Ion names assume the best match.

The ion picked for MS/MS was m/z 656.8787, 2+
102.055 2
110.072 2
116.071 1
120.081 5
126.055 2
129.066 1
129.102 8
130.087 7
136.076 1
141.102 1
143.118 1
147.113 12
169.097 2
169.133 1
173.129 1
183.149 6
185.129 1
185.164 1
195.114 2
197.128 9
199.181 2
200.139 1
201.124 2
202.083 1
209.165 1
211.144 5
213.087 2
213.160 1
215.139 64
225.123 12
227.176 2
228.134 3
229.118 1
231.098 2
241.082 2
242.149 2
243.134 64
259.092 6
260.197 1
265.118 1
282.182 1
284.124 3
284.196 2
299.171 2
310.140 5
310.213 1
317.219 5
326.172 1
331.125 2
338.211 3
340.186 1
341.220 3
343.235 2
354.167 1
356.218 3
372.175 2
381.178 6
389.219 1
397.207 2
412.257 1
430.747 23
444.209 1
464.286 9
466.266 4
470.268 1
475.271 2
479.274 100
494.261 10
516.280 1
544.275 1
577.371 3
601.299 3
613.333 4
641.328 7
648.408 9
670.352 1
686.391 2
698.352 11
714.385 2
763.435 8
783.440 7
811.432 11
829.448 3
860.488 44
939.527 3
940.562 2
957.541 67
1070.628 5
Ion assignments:
147.113 y1
260.197 y2
317.219 y3
464.286 y4
577.371 y5
648.408 y6
763.435 y7
860.488 y8
430.747 y8^2
957.541 y9
479.274 y9^2
1070.628 y10
243.134 b2
356.218 b3
129.102 y1-H2O
130.087 y1-NH3
939.527 y9-H2O
470.268 y9-H2O^2
225.123 b2-H2O
338.211 b3-H2O
102.055 a1
215.139 a2
183.149 internal LP-CO
185.129 internal AL
195.114 internal PP
199.181 internal LL-CO
211.144 internal LP
213.087 internal PD
227.176 internal LL
284.124 internal PDA
310.140 internal PPD
381.178 internal PPDA
389.219 internal ALFG
397.207 internal PDAL
494.261 internal PPDAL
544.275 internal PDALF
601.299 internal PDALFG
641.328 internal PPDALF
120.081 F immonium
Peptide: ELLPPDALFGIK (prob. 99%)
Modifications: none | Intensity explained: 81% | Cleavages seen: 10 of 11 | Protein: Aspartate aminotransferase, cytoplasmic (AAT2, P23542) | Protein positions: 10-21 | Protein's organism: Saccharomyces cerevisiae | Observed mass: 1311.743 Da | Specificity: one end was not made by the enzyme | Order taken from the database: E1-L2

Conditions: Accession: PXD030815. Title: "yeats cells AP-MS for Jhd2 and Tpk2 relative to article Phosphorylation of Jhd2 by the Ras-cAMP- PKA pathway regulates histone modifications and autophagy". organism=Saccharomyces cerevisiae. Experimental condition: material: affinity-purified protein complexes from cell lysate; medium: YPD rich medium; time: grown to OD600 1.0; extract: anti-FLAG or IgG bead affinity purification, on-bead trypsin digest. Digestion enzyme: trypsin. Spectra were acquired by HCD fragmentation; the instrument was Q Exactive HF.